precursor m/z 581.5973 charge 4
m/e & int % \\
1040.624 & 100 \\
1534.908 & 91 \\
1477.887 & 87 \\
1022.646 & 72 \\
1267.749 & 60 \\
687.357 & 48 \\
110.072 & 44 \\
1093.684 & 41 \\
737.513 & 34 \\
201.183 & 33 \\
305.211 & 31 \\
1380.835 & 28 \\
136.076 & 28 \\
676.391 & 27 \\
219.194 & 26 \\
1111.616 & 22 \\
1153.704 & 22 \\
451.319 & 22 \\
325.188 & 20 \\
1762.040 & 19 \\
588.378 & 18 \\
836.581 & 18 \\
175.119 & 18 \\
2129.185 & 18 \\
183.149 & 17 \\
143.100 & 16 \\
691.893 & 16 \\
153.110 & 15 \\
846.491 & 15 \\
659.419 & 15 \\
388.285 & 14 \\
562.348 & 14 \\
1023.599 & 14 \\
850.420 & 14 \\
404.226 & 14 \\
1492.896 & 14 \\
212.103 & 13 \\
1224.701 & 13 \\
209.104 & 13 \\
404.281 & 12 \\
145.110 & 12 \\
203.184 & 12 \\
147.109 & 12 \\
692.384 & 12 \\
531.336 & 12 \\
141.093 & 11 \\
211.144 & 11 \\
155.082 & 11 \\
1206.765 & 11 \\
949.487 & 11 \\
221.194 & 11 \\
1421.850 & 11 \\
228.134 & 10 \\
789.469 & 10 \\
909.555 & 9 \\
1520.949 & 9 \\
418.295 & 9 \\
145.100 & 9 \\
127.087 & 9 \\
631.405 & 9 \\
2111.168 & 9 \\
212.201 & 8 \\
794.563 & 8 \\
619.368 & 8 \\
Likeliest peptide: [+304.2054]-KEGGLGPLNIPLLADVTRR (favoured, 70%); else K[+304.2054]EGGLGPLNIPLLADVTRR (outside chance, 25%)
The doubt is over which residue is modified.
Protein match: Peroxiredoxin-2 (PRDX2, P32119)
Residues: 92-110
Species: Homo sapiens
Measured neutral mass: 2322.360 Da
What each peak is, assuming the first:
y1	175.12
y4	531.34
y9	1040.62
y10	1153.70
y11	1267.75
y13	1477.89
y14	1534.91
y17	1762.04
b2	562.35
b3	619.37
b4	676.39
b5	789.47
b6	846.49
b11	1380.84
y9-NH3	1023.60
int GGL	228.13
int PLN	325.19
cleaved tag	305.21

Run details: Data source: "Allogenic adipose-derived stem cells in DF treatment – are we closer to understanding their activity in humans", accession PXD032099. The analysed material came from Homo sapiens. Sample details: material: wound scraping; clinical group: neuropathic diabetic foot ulcer. The protease here was trypsin. Spectra from Q Exactive. Charge deconvolution was applied to those fragments whose charge was readable.